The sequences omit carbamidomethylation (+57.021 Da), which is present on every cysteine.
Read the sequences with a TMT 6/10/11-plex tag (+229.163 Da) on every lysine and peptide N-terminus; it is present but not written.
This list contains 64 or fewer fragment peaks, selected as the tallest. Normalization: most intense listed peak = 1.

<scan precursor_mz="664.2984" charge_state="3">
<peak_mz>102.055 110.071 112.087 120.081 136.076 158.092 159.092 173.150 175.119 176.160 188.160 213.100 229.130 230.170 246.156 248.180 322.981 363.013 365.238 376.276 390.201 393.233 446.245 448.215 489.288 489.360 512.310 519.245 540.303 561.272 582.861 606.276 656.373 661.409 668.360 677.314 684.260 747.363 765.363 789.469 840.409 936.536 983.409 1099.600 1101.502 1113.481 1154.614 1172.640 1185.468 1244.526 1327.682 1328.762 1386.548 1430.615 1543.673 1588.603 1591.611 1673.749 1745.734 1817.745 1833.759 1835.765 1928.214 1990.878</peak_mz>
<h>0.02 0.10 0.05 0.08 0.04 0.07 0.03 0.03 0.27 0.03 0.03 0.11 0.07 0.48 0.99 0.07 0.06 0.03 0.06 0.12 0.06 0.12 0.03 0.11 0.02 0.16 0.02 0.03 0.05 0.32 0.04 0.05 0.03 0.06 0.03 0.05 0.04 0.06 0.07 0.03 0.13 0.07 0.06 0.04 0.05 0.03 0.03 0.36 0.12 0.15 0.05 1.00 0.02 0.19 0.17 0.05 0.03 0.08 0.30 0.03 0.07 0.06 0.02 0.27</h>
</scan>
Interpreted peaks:
| m/z | ion |
|---|---|
| 175.119 | y1 |
| 246.156 | y2 |
| 448.215 | y4 |
| 747.363 | y7 |
| 1430.615 | y13 |
| 446.245 | b2 |
| 561.272 | b3 |
| 765.363 | b5 |
| 1244.526 | b9 |
| 1543.673 | b12 |
| 1745.734 | b14 |
| 158.092 | y1-NH3 |
| 229.130 | y2-NH3 |
| 1990.878 | prec |
| 102.055 | immonium E |
| 112.087 | immonium R-NH3 |
| 120.081 | immonium F |
| 230.170 | cleaved tag |
Sequences that fit:
1. SEDFGVNEDLADSDAR and a sodium ion in place of a proton (+21.982 Da), position not fixed by the fragments [0.40]
2. something else [0.60]
Measured neutral mass: 1989.873 Da

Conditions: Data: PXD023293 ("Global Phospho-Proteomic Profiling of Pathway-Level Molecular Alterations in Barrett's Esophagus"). Sample source (organism): Homo sapiens. Conditions of this sample: material: esophageal biopsy; multiplexed: Barrett's esophagus, paired adjacent normal and non-Barrett's control biopsies. The sample was digested using trypsin. Spectrometer: Q Exactive HF-X. Processing: isotope clusters collapsed and converted to charge 1; other peaks left as measured.